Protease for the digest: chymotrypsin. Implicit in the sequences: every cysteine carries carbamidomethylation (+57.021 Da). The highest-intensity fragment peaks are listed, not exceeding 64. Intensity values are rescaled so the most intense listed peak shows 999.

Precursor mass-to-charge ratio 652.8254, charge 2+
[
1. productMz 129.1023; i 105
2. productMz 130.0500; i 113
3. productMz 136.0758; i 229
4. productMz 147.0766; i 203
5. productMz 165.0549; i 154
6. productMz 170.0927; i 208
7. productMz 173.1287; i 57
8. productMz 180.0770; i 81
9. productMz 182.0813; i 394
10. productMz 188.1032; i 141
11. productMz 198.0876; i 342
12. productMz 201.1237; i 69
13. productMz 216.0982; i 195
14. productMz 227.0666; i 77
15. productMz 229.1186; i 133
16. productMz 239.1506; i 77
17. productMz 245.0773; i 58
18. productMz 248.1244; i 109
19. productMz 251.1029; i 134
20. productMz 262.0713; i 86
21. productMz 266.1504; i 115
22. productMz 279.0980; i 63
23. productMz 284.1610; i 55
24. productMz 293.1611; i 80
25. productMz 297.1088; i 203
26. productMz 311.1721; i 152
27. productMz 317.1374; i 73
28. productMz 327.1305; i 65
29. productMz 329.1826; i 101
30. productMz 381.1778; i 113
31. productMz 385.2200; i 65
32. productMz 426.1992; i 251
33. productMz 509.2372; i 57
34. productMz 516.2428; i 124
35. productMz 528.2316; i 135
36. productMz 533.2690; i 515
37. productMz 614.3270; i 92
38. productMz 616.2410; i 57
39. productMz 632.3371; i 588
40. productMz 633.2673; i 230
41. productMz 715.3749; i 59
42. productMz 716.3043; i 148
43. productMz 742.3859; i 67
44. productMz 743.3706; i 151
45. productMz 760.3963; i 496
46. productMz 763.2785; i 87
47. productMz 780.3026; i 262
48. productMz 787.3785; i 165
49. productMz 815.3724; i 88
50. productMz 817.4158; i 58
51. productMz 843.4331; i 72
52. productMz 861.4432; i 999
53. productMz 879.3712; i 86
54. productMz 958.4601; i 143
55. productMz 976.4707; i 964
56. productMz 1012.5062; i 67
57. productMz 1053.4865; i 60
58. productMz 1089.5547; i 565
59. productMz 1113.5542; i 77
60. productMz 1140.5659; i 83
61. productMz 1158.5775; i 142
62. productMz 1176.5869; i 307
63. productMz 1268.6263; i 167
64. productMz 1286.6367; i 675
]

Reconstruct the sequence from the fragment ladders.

Precursor m/z 652.8254 at 2+ works out to 1303.636 Da neutral mass.

y-ion series, C-terminus onward, starting at 19.018 (water plus a proton):
y1 147.0766: +128.0588 = Q
y2 248.1244: +101.0478 = T
y4 533.2690: +285.1446 = a gap, perhaps E + R, or V + W
y5 632.3371: +99.0681 = V
y6 760.3963: +128.0592 = Q
y7 861.4432: +101.0469 = T
y8 976.4707: +115.0275 = D
y9 1089.5547: +113.0840 = L/I
y10 1176.5869: +87.0322 = S
The gap from the last y ion to the whole peptide (MH+) is 128.06, which corresponds to Q

b series from the N-terminal end, starting value H+ (1.007):
b2 216.0982: +215.0909 = a gap, perhaps N + T, or Q + S
b3 329.1826: +113.0844 = L/I
b(n) 1158.5775: +829.3949 = residues not identified by this step
The last b ion falls 128.06 short of MH+ minus water, which corresponds to Q

So far the sequence reads QSLDTQV(285.1446 Da)TQ, with masses in place of the unread parts. Leu and Ile weigh the same, so both are written L.

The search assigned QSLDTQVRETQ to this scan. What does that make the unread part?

RE weighs 285.144, for the gap of 285.1446.
Calculated mass 1303.637 Da; observed 1303.636 Da.

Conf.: high
Labelled peaks:
* 147.0766 = y1+
* 248.1244 = y2+
* 533.2690 = y4+
* 632.3371 = y5+
* 760.3963 = y6+
* 861.4432 = y7+
* 976.4707 = y8+
* 1089.5547 = y9+
* 1176.5869 = y10+
* 216.0982 = b2+
* 329.1826 = b3+
* 1158.5775 = b10+
* 130.0500 = y1-NH3+
* 516.2428 = y4-NH3+
* 614.3270 = y5-H2O+
* 742.3859 = y6-H2O+
* 743.3706 = y6-NH3+
* 843.4331 = y7-H2O+
* 958.4601 = y8-H2O+
* 198.0876 = b2-H2O+
* 311.1721 = b3-H2O+
* 426.1992 = b4-H2O+
* 528.2316 = b5-NH3+
* 1140.5659 = b10-H2O+
* 188.1032 = a2+
* 173.1287 = int(SL-CO)
* 201.1237 = int(SL)
* 229.1186 = int(LD)
* 385.2200 = int(VRE)